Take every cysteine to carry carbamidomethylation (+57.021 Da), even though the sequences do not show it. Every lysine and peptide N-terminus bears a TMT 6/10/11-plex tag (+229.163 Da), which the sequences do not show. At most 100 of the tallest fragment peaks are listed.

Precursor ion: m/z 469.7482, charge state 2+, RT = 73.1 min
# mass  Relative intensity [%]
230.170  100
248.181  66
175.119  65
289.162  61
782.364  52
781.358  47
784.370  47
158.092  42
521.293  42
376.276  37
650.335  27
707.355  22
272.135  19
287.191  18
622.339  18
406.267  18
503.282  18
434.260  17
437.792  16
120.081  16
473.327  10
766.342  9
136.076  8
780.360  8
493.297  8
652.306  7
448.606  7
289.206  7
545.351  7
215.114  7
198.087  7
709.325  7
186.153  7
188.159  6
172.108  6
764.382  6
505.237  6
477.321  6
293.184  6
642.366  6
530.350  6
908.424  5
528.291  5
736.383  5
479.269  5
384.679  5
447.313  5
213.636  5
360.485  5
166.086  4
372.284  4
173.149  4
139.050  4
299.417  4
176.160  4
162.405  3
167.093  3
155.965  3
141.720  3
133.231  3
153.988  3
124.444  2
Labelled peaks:
  175.119 y1
  289.162 y3
  505.237 y5
  652.306 y6
  287.191 b1
  434.260 b2
  521.293 b3
  650.335 b4
  707.355 b5
  764.382 b6
  158.092 y1-NH3
  215.114 y2-NH3
  272.135 y3-NH3
  503.282 b3-H2O
  406.267 a2
  493.297 a3
  622.339 a4
  736.383 a6
  120.081 imm. F
  230.170 intact tag
Putative peptide: GFSEGGR (confident)
PTMs: only the fixed ones
Elemental formula: C37[13C]4H64N11[15N]O13
Share of listed intensity explained: 53%
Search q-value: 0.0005
Protein: Sarcoplasmic/endoplasmic reticulum calcium ATPase regulator ARLN (ARLN, Q8WVX3)
Neutral mass: 937.482 Da
Order not fixed by the main ion series: none

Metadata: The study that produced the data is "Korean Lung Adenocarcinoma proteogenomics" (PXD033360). The biological material was derived from Homo sapiens. The sample: material: lung tissue; clinical group: never-smoker lung adenocarcinoma without EGFR or ALK alteration; extract: tryptic peptides, high-pH reversed-phase fraction, global proteome; fraction: 6. Proteolysis was carried out with trypsin. Data were collected with HCD fragmentation on Q Exactive.